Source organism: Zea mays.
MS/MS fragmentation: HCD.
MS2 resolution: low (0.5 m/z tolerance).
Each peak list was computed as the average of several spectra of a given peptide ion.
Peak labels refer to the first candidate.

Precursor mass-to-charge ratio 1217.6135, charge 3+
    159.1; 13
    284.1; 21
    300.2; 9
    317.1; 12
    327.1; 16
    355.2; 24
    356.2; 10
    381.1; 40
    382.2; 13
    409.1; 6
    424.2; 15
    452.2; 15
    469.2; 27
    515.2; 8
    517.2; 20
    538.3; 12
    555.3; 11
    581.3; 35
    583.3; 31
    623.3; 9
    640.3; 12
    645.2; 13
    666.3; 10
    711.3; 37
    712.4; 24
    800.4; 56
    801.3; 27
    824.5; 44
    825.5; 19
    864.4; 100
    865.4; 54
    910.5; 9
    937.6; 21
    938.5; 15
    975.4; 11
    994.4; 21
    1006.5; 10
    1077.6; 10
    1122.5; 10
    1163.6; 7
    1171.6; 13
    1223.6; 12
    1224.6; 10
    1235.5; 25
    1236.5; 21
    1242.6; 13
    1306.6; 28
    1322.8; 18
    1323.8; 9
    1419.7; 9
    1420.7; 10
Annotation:
y3 +SM(ox)K 381.1
y5 +LS 581.3
y7 +PW 864.4
y10 +NQE 1235.5
y11 +A 1306.6
y12 +L 1419.7
b4 355.2
b6 +DL 583.3
b7 +Q 711.3
b8 +I 824.5
b9 +L 937.6
b12 +SAQ 1223.6
b13 +V 1322.8
y8-H2O 975.4
b5-H2O 452.2
b10-H2O 1006.5
b11-H2O 1077.6
a6 555.3
imm. W 159.1
y3 M+1 382.2
b8 M+1 825.5
y7 M+1 865.4
b9 M+1 938.5
b12 M+1 1224.6
y10 M+1 1236.5
b13 M+1 1323.8
y12 M+1 1420.7
What it could be: {"LAGIDLQILSAQVTQSTDFTELANQEPWLSSM(ox)K": "probable, 90%"}
Elemental formula: C160H256N40O55S; Calculated mass: 3649.8185 Da; Explained intensity: 63%; Cleavages seen: 13 of 32